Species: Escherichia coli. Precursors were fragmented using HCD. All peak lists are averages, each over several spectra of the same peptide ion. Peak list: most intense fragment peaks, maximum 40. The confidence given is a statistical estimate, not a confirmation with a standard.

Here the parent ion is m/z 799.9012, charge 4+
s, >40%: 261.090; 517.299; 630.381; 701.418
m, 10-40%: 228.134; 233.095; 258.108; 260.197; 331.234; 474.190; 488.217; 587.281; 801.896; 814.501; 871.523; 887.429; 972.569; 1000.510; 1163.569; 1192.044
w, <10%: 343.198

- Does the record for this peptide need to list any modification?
  None to report.

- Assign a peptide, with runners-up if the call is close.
  MEINVKGDLYIDDHHTVEDTGLALGEALK
Confidence: high, 99%

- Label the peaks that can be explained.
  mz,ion
228.13,int IN
233.10,a2
258.11,int GEA
260.20,y2
261.09,b2
331.23,y3
343.20,int TGLA
488.22,b4
517.30,y5
587.28,b5
630.38,y6
701.42,y7
814.50,y8
871.52,y9
887.43,b8
972.57,y10
1000.51,b9
1163.57,b10
1192.04,b21^2+

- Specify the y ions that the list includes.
  y2, y3, y5, y6, y7, y8, y9 and y10.

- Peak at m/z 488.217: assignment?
  Identity of m/z 488.217: b4 - the first 4 residues (MEIN), charge 1+.